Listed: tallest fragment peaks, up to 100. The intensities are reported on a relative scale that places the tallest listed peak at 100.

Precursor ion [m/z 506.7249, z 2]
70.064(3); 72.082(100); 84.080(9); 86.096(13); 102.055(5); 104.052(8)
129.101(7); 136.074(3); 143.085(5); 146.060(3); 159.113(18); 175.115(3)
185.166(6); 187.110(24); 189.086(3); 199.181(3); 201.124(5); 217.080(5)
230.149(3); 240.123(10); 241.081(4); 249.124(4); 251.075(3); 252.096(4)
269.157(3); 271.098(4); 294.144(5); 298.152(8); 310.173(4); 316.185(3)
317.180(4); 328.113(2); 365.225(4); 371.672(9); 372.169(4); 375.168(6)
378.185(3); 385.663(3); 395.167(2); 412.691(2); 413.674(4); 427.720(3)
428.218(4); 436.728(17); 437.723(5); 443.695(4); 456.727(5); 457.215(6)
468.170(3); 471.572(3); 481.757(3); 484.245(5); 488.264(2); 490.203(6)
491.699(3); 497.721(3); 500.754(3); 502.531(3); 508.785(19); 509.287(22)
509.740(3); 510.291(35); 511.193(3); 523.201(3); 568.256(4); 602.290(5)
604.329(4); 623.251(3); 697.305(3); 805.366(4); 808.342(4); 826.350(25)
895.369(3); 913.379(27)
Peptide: VSEEEEYK (prob. 0.99)
PTMs: none | Calculated monoisotopic mass: 1011.4397 Da | Share of listed intensity explained: 43% | Cleavages seen: 5 of 7 | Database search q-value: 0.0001 | From protein: Ammonium transporter (MEALZ_0858, G4T2R8) | Protein positions: 389-396 | Measured neutral mass: 1011.435 Da | Order taken from the database: Y7-K8
Matched peaks:
V immonium: 72.08
K-NH3 immonium: 84.08
E immonium: 102.06
y1-H2O: 129.10
Y immonium: 136.07
a2: 159.11
b2: 187.11
y2: 310.17
y6++: 413.67
prec-H2O++: 497.72
y4: 568.26
y5: 697.31
y6-H2O: 808.34
y6: 826.35
y7-H2O: 895.37
y7: 913.38

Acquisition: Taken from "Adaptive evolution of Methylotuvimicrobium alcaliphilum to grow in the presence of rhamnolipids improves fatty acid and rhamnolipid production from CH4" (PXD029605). Organism of origin: Methylotuvimicrobium alcaliphilum 20Z. The sample: material: cells; medium: Pi medium with methane. Proteolysis: trypsin. Acquisition instrument: 6550 iFunnel Q-TOF LC/MS.